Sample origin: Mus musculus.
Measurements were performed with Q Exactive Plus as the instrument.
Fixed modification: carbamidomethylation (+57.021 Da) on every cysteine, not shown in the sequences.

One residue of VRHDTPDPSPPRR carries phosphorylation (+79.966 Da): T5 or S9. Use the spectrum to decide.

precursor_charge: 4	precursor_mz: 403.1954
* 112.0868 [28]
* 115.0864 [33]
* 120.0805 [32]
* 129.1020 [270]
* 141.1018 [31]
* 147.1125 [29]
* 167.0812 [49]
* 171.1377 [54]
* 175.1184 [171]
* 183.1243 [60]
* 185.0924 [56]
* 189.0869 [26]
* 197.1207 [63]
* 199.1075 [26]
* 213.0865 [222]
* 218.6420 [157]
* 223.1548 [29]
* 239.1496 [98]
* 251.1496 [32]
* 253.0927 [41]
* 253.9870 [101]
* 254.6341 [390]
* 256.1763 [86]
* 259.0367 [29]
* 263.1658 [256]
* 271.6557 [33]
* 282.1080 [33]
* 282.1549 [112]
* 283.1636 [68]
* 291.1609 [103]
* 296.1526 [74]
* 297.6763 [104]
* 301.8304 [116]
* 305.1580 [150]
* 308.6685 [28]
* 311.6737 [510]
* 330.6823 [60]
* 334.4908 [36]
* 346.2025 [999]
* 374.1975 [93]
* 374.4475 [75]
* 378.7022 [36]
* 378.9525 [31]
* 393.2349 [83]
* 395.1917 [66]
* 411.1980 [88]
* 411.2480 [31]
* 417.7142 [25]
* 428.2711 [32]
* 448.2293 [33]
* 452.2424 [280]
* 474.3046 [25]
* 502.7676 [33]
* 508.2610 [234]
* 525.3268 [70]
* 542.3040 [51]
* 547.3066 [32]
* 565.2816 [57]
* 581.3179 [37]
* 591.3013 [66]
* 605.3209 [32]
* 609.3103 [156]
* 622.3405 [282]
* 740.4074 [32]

b5(2+) at 305.1580, b7(2+) at 411.1980 and b5 at 609.3103 will fit S9 but will not fit T5. The modification resides on S9; written in full, VRHDTPDPS[+79.9663]PPRR.

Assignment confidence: 99%
Peaks accounted for:
ion	m/z
Imm-R-17	112.0868
b2-17(2+)	120.0805
y1	175.1184
PD-28 internal	185.0924
b3(2+)	197.1207
TP internal	199.1075
PD internal	213.0865
b2-17	239.1496
HD internal	253.0927
b4(2+)	254.6341
b2	256.1763
y4(2+)	263.1658
b5-18(2+)	296.1526
y5-98(2+)	297.6763
b5(2+)	305.1580
y8(3+)	334.4908
y6-98(2+)	346.2025
prec-98(4+)	378.7022
prec-98(4+) iso1	378.9525
b3	393.2349
y6(2+)	395.1917
b7(2+)	411.1980
y3-17	411.2480
y3	428.2711
y8-98(2+)	452.2424
y9-98(2+)	502.7676
b4	508.2610
y4	525.3268
a5	581.3179
b5-18	591.3013
b5	609.3103